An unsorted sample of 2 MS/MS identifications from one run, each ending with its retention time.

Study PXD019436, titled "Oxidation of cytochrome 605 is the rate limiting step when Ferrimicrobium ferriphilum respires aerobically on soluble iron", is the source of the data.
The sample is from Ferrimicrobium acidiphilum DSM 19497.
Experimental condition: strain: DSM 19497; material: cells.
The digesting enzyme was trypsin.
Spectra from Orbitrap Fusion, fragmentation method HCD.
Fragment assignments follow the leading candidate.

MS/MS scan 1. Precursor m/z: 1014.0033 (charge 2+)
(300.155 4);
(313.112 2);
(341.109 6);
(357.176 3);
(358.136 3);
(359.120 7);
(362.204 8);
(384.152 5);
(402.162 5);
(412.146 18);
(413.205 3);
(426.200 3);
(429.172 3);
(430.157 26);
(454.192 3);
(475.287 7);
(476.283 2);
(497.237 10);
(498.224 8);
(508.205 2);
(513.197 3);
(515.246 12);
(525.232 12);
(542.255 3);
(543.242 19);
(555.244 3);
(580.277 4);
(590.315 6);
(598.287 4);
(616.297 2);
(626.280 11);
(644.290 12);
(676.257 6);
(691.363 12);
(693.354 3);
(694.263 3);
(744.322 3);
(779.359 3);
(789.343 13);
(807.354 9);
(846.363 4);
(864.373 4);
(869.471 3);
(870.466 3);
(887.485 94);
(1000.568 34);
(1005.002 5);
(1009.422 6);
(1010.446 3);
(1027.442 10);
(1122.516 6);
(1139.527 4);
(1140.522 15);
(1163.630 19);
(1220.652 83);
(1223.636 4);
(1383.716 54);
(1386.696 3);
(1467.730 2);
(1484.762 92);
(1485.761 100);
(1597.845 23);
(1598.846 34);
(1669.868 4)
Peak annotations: y_3+ at 362.204, y_4+ at 475.287, y_5+ at 590.315, y_6+ at 691.363, y_8+ at 887.485, y_9+ at 1000.568, y_10+ at 1163.630, y_11+ at 1220.652, y_12+ at 1383.716, y_13+ at 1484.762, y_14+ at 1597.845, b_4+ at 359.120, b_5+ at 430.157, b_6+ at 543.242, b_7+ at 644.290, b_8+ at 807.354, b_9+ at 864.373, b_10+ at 1027.442, b_11+ at 1140.522, y_8-H2O+ at 869.471, y_13-NH3+ at 1467.730, b_4-H2O+ at 341.109, b_5-H2O+ at 412.146, b_6-H2O+ at 525.232, b_7-H2O+ at 626.280, b_8-H2O+ at 789.343, b_9-H2O+ at 846.363, b_10-H2O+ at 1009.422, b_11-H2O+ at 1122.516, a_5+ at 402.162, a_6+ at 515.246, a_7+ at 616.297, a_8+ at 779.359, parent-H2O++ at 1005.002, int. N(+0.98)AI at 300.155, int. YGY at 384.152, int. PVTD at 413.205, int. YGYL at 497.237, y_13+ isotope at 1485.761, y_14+ isotope at 1598.846
Proposed sequence: AGN(+0.98)N(+0.98)AITYGYLPVTDLSQK (probable)
RT (min): 37.3

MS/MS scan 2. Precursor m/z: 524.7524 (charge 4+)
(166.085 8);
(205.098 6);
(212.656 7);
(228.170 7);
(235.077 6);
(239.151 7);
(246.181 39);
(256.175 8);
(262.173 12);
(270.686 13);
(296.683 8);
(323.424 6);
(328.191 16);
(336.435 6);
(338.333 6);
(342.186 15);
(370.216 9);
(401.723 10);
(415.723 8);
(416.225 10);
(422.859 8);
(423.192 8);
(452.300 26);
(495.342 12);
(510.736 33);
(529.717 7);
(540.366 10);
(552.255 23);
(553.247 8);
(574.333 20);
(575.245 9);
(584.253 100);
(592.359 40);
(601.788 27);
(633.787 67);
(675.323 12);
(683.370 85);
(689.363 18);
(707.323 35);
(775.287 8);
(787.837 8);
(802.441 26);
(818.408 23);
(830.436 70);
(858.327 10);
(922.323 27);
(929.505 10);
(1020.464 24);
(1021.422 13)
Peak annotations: y_2+ at 246.181, y_5+ at 574.333, y_6+ at 689.363, y_7+ at 818.408, y_9+ at 1020.464, y_9++ at 510.736, y_10++ at 584.253, y_11++ at 633.787, y_11+++ at 422.859, y_12++ at 707.323, b_2+ at 256.175, b_4+ at 452.300, b_5++ at 262.173, b_6+ at 683.370, b_6++ at 342.186, b_7+ at 830.436, b_7++ at 415.723, b_8+ at 929.505, y_2-H2O+ at 228.170, y_10-CH4SO++ at 552.255, y_10-H2O++ at 575.245, y_11-CH4SO++ at 601.788, y_12-CH4SO++ at 675.323, b_2-NH3+ at 239.151, a_7+ at 802.441, int. M(+15.99)S at 235.077, y_11+++ isotope at 423.192
Proposed sequence: VRPVAC(+57.02)FVM(+15.99)SDEN(+0.98)GRDVK (secure)
RT (min): 23.8